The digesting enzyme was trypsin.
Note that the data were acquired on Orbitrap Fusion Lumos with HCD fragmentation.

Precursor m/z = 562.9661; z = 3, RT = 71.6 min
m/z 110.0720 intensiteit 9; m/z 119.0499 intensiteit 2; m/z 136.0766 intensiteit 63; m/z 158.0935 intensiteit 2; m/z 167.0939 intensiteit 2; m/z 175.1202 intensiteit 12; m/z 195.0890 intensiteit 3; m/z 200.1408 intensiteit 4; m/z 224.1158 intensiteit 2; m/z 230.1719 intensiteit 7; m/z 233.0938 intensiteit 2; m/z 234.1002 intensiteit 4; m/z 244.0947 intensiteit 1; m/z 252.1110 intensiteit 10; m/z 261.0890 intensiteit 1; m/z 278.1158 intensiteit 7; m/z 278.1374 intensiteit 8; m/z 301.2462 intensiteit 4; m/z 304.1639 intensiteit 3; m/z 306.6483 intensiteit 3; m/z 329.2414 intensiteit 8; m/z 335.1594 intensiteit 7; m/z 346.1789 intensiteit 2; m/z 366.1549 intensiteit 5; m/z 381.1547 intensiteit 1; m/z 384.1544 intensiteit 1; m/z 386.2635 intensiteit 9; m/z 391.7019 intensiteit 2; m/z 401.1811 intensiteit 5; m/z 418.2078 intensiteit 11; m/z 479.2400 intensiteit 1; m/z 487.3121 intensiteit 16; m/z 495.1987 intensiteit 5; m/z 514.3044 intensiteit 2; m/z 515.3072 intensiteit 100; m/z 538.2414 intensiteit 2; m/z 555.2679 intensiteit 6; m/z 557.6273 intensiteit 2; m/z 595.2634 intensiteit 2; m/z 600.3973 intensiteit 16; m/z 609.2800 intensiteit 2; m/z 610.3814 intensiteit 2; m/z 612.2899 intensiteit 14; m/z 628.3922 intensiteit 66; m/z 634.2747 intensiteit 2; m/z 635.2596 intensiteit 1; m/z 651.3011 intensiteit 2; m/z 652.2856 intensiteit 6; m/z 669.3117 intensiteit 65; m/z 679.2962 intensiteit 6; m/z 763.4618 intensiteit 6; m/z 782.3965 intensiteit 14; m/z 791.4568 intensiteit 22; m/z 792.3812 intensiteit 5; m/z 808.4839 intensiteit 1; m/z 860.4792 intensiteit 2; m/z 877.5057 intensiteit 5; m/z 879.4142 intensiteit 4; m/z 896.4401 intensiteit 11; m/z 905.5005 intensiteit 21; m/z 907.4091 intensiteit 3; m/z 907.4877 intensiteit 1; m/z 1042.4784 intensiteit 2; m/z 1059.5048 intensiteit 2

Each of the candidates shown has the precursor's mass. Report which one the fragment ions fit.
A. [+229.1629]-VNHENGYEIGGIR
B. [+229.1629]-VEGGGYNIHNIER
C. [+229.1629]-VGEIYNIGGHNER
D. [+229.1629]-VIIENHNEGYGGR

C = [+229.1629]-VGEIYNIGGHNER.

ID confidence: confident
Peak annotations:
| m/z | ion |
|---|---|
| 110.0720 | imm. H |
| 136.0766 | imm. Y |
| 158.0935 | y1-NH3 |
| 167.0939 | int GH-CO |
| 175.1202 | y1 |
| 195.0890 | int GH |
| 224.1158 | int HN-CO |
| 230.1719 | tag ion |
| 244.0947 | int NE |
| 252.1110 | int HN |
| 278.1158 | int YN |
| 278.1374 | y4 2+ |
| 301.2462 | a1 |
| 304.1639 | y2 |
| 306.6483 | y5 2+ |
| 329.2414 | b1 |
| 335.1594 | y6 2+ |
| 366.1549 | int GGHN |
| 381.1547 | int HNE |
| 386.2635 | b2 |
| 391.7019 | y7 2+ |
| 401.1811 | y3-NH3 |
| 418.2078 | y3 |
| 487.3121 | a3 |
| 515.3072 | b3 |
| 538.2414 | y4-NH3 |
| 555.2679 | y4 |
| 595.2634 | y5-NH3 |
| 600.3973 | a4 |
| 610.3814 | b4-H2O |
| 612.2899 | y5 |
| 628.3922 | b4 |
| 651.3011 | y6-H2O |
| 652.2856 | y6-NH3 |
| 669.3117 | y6 |
| 763.4618 | a5 |
| 782.3965 | y7 |
| 791.4568 | b5 |
| 877.5057 | a6 |
| 879.4142 | y8-NH3 |
| 896.4401 | y8 |
| 905.5005 | b6 |
| 1042.4784 | y9-NH3 |
| 1059.5048 | y9 |